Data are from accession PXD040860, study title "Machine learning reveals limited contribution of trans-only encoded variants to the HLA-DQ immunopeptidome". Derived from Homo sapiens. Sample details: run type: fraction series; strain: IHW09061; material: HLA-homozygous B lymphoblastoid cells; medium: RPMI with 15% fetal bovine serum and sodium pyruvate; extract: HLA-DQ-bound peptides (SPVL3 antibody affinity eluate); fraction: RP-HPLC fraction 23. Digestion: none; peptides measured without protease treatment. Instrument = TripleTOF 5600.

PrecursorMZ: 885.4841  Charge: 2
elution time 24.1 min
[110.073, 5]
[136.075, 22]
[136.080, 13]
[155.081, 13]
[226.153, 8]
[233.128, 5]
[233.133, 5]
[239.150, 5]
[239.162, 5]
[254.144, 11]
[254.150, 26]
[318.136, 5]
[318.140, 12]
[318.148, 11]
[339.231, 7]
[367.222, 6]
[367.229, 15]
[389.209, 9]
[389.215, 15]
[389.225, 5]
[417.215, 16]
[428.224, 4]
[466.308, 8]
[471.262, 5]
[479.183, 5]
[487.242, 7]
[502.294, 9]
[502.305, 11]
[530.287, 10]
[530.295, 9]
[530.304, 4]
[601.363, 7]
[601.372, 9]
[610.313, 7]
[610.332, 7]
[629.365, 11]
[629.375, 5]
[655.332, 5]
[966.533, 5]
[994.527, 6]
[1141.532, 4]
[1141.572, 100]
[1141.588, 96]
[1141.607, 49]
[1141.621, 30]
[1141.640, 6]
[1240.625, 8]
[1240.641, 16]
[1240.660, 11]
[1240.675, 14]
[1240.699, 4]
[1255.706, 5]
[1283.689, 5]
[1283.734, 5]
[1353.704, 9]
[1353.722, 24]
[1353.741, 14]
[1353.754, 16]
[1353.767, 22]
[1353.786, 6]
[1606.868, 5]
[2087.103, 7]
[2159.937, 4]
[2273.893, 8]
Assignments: 487.242 y4, 1141.588 y11, 1240.660 y12, 1353.741 y13, 1606.868 y16, 318.148 b3, 417.215 b4, 530.295 b5, 629.365 b6, 1283.689 b13, 233.128 a2, 502.305 a5, 601.372 a6, 254.150 int. PGV, 428.224 int. PSSR, 136.075 Y immonium
Best hit: YPGVLVPSSRGGLPLEE
Probability: 90%
Runners-up: none
Modified residues: none
Formula: C80H128N20O25
Monoisotopic mass: 1768.9359 Da
Mass error: +10.0 ppm
Explained intensity: 32%
Cleavages seen: 6 of 16
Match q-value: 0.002
Organism: Homo sapiens
Observed mass: 1768.954 Da